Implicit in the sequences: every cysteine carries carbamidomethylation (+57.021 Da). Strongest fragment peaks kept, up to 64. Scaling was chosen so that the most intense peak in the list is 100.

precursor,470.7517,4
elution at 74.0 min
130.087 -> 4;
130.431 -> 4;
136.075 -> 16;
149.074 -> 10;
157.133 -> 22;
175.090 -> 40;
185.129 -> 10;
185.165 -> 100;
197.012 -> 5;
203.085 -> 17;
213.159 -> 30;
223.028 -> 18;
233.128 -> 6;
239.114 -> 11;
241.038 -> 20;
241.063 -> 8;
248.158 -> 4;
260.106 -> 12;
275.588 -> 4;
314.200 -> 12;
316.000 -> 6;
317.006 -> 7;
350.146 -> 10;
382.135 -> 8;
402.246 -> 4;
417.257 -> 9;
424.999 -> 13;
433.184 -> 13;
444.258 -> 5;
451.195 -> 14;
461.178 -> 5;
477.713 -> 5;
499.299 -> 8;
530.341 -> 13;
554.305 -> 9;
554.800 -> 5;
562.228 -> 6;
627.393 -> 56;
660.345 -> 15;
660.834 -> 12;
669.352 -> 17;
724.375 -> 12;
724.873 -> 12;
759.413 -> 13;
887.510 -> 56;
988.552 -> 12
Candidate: VLAMQPDHTPYPLNRK
Probability: 90%
Modified residues: none
Elemental formula: C84H134N24O23S
Calculated mass: 1878.9774 Da
Matched intensity: 76%
Bond coverage: 7 of 15
Neutral mass: 1878.978 Da
Order taken from the database: V1-L2, A3-Q5, P6-H8, P10-Y11, N14-K16
Annotated peaks: 130.09 y(1)-NH3, 136.08 imm. Y, 157.13 internal-LA-CO, 175.09 internal-AM-CO, 185.13 internal-LA, 185.17 a(2), 203.09 internal-AM, 213.16 b(2), 239.11 internal-HT, 260.11 internal-MQ, 314.20 y(5)++, 350.15 internal-PDH, 417.26 y(3), 444.26 y(7)++, 451.20 internal-PDHT, 530.34 y(4), 554.31 y(9)-H2O++, 554.80 y(9)-NH3++, 627.39 y(5), 660.35 y(11)-H2O++, 660.83 y(11)-NH3++, 669.35 y(11)++, 724.38 y(12)-H2O++, 724.87 y(12)-NH3++, 887.51 y(7), 988.55 y(8)

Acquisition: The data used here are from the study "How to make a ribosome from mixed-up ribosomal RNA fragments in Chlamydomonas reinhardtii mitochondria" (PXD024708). The sample originates from Chlamydomonas reinhardtii. enzyme=trypsin. Instrument for these spectra: Q Exactive.